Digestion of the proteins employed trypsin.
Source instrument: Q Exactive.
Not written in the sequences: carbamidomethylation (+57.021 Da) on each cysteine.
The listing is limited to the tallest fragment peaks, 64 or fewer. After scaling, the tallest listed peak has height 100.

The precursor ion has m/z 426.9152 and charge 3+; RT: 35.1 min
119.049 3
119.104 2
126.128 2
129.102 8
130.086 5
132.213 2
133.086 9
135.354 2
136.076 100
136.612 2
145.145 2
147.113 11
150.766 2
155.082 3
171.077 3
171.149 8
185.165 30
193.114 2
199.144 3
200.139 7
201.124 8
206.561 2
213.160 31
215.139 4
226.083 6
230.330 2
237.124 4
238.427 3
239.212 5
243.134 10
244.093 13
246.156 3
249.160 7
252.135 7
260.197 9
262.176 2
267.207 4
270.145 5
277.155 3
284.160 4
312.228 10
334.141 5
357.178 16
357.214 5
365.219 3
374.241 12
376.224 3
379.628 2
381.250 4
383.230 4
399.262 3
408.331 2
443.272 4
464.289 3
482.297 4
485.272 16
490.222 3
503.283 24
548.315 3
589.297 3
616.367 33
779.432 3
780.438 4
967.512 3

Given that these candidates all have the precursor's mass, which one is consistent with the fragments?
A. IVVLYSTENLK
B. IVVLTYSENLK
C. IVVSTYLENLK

Answer: C (IVVSTYLENLK). Ion types: b and y; matched: 7 for A, 7 for B and 10 for C.

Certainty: 0.99
Assigned peaks: 129.102 [y1-H2O]; 130.086 [y1-NH3]; 136.076 [imm(Y)]; 147.113 [y1]; 171.149 [int. VV-CO]; 185.165 [a2]; 199.144 [int. VV]; 213.160 [b2]; 215.139 [int. LE-CO]; 226.083 [int. EN-H2O]; 243.134 [int. LE]; 244.093 [int. EN]; 249.160 [int. YL-CO]; 260.197 [y2]; 277.155 [int. YL]; 312.228 [b3]; 357.178 [int. LEN]; 357.214 [y3-NH3]; 374.241 [y3]; 381.250 [b4-H2O]; 399.262 [b4]; 482.297 [b5-H2O]; 485.272 [y4-H2O]; 503.283 [y4]; 616.367 [y5]; 779.432 [y6]; 967.512 [y8]